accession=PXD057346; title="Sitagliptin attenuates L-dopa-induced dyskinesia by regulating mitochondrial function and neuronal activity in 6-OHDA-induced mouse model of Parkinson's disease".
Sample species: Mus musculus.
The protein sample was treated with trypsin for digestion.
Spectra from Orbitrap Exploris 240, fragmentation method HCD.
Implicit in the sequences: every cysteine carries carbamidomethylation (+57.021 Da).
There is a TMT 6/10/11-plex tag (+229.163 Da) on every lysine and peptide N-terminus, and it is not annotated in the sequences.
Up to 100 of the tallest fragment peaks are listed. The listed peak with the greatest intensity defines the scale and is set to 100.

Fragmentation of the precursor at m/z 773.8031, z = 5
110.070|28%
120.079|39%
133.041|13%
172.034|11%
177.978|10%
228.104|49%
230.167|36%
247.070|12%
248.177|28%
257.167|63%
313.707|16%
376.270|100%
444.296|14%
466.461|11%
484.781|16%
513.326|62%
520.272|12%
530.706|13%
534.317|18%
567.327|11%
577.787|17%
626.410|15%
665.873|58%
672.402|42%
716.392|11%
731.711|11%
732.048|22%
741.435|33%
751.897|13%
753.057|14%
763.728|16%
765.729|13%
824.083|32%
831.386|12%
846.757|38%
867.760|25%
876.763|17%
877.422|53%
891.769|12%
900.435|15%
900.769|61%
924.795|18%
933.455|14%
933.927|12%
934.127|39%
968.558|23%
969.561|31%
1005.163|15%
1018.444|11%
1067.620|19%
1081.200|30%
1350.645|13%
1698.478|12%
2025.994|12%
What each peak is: {"y1 +K": 376.27, "y2 +H": 513.33, "y2 2+": 257.17, "y3 +I": 626.41, "y3 2+": 313.71, "y4 +D": 741.44, "y7 +GGL": 968.56, "y7 2+": 484.78, "y8 +V": 1067.62, "y8 2+": 534.32, "b2 +TI": 444.30, "b4 +IN[Deamidated]": 672.40, "b8 2+": 665.87, "b10 2+ +GD": 751.90, "b19 3+": 876.76, "b20 3+ +A": 900.44, "b21 3+ +V": 933.46, "Imm-H": 110.07, "Imm-F": 120.08, "Imm-C(cam)": 133.04, "tag ion": 230.17}
Assignment: TIIN[Deamidated]ADKDGDGRISFEEFCAVVGGLDIHK
Reliability: highly likely
Elemental formula: C162[13C]12H277N40[15N]3O53S; Bonds covered: 12 of 28; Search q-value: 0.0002; Source protein: Calcineurin subunit B type 1 (Ppp3r1, Q63810); Location: 136-164; Neutral mass: 3863.979 Da; Order taken from the database: T1-I2, I3-N4, A5-D8, G9-D10, G11-C19, G23-L25